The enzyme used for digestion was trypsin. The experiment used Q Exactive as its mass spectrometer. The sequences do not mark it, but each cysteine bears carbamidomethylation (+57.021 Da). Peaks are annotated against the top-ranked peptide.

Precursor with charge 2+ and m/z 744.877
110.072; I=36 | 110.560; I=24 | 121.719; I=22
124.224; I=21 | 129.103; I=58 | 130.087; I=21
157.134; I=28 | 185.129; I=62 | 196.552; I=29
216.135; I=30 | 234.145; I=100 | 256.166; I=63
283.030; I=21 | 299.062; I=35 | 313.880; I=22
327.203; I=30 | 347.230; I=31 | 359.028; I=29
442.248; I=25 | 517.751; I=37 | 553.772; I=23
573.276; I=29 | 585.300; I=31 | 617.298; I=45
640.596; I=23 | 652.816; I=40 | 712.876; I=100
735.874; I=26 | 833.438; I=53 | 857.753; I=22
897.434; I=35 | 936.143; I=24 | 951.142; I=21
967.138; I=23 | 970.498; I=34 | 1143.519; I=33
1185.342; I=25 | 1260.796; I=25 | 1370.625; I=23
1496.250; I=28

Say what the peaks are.
234.145 is y(2), 712.876 is parent-CH4SO++, 256.166 is b(3), 185.129 is b(2), 129.103 is y(1)-H2O, 833.438 is y(9)-CH4SO, 617.298 is y(12)++, 652.816 is y(13)++, 517.751 is y(10)++, 110.072 is immonium H, 897.434 is y(9), 970.498 is y(10)-CH4SO, 585.300 is y(12)-CH4SO++, 347.230 is y(3), 216.135 is y(2)-H2O, 327.203 is b(4), 157.134 is a(2), 735.874 is parent-H2O++, 130.087 is y(1)-NH3

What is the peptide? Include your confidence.
IAAAQHSM(ox)TGSAISK
Probability correct: 99%
Alternative assignments: none in contention